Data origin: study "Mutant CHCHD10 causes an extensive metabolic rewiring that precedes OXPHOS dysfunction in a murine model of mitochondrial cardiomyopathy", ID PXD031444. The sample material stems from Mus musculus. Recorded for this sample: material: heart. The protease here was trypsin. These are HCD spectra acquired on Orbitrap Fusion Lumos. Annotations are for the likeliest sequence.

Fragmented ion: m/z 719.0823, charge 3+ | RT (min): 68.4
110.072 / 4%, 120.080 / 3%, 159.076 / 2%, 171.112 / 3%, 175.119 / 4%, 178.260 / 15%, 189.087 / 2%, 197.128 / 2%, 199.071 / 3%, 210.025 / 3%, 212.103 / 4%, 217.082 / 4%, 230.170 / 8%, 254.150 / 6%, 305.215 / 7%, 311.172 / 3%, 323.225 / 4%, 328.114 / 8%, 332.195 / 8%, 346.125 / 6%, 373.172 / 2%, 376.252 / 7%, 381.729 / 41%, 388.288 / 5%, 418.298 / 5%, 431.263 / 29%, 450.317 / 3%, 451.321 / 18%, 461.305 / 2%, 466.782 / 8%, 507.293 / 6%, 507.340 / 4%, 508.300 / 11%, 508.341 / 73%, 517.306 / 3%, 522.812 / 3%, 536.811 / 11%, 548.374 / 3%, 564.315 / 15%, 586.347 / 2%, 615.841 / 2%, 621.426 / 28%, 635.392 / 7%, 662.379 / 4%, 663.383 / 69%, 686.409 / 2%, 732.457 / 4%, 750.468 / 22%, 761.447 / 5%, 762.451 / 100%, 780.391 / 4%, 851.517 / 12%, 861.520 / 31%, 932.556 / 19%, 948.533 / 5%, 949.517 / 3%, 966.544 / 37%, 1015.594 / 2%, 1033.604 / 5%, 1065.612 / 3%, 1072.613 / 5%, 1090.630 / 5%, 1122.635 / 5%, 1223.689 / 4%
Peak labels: y(1) = 451.32, y(2) = 508.34, y(3) = 621.43, y(4) = 750.47, y(5) = 851.52, y(6) = 966.54, y(7) = 1065.61, y(8) = 1122.64, y(9) = 1223.69, b(1) = 376.25, b(2) = 507.29, b(3) = 564.32, b(4) = 663.38, b(5) = 762.45, b(6) = 861.52, b(7) = 932.56, b(8) = 1033.60, b(9) = 1090.63, y(4)-H2O = 732.46, y(6)-H2O = 948.53, y(6)-NH3 = 949.52, b(8)-H2O = 1015.59, b(9)-H2O = 1072.61, a(4) = 635.39, internal-TG = 159.08, internal-VA = 171.11, internal-N[Deamidated]T-CO = 189.09, internal-N[Deamidated]T-H2O = 199.07, internal-N[Deamidated]T = 217.08, internal-N[Deamidated]TE-H2O = 328.11, internal-N[Deamidated]TE = 346.13, internal-TGVN[Deamidated] = 373.17, tag ion = 305.22
Suggested sequence: [TMTpro]-AMGVVVATGVN[Deamidated]TEIGK[TMTpro]
Probability correct: 99%
Formula: C82[13C]14H165N19[15N]4O29S; Calculated monoisotopic mass: 2154.2215 Da; Precursor mass error: +1.6 ppm; Explained intensity: 71%; Bond coverage: 15 of 15; Source protein: Sarcoplasmic/endoplasmic reticulum calcium ATPase 2 (Atp2a2, O55143); Taxon: Mus musculus; Observed mass: 2154.225 Da